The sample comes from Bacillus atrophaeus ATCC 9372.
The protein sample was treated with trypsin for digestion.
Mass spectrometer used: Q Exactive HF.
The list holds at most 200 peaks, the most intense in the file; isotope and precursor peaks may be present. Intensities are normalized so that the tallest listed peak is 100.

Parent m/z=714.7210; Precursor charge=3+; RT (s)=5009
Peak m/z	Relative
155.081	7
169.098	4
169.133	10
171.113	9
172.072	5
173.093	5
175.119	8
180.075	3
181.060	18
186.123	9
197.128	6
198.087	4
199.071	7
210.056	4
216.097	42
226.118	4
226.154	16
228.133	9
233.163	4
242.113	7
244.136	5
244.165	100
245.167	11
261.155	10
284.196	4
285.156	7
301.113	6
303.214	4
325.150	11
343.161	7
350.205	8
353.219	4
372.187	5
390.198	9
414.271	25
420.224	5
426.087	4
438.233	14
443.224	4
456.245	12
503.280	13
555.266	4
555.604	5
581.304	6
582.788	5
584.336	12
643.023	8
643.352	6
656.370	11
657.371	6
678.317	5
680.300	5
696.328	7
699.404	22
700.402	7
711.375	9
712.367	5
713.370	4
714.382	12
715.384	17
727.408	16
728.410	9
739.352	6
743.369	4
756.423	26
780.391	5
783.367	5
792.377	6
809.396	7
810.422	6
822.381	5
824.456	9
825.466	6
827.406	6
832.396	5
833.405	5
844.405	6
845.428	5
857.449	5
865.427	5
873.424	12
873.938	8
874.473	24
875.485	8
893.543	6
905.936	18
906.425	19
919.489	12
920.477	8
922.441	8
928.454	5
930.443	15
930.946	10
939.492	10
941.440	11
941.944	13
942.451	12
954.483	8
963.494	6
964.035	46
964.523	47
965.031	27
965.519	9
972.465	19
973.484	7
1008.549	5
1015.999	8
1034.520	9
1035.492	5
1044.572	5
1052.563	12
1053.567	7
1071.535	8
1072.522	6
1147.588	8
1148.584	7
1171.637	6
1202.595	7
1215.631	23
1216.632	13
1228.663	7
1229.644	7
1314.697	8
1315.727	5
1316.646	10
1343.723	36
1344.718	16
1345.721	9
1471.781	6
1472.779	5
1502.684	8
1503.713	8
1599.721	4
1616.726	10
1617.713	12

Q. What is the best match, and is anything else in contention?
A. SQPGSTIKPVLDYGPVIENK
Posterior probability: 99%

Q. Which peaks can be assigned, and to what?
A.
198.09 → b2-H2O
199.07 → b2-NH3
216.10 → b2
242.11 → internal PGS
261.16 → y2
285.16 → a3
343.16 → internal PGST
350.21 → y6++
372.19 → y3-H2O
390.20 → y3
456.25 → internal VIEN
503.28 → y4
584.34 → y5-H2O
643.02 → y18+++
643.35 → y18+++ isotope
699.40 → y6
700.40 → y6 isotope
727.41 → y13-H2O++
756.42 → y7
919.49 → y8
964.04 → y18++
1034.52 → y9
1147.59 → y10
1148.58 → y10 isotope
1228.66 → y11-H2O
1229.64 → y11-NH3
1343.72 → y12
1344.72 → y12 isotope
1345.72 → y12 2nd isotope
Apparently also in the isolation window: LGINGENMVYLDLSHKDPK (3+), giving b2 171.11, y2 244.17, b3 284.20, y6 711.38, b9 928.45, y8 939.49, y10 1215.63, y11 1314.70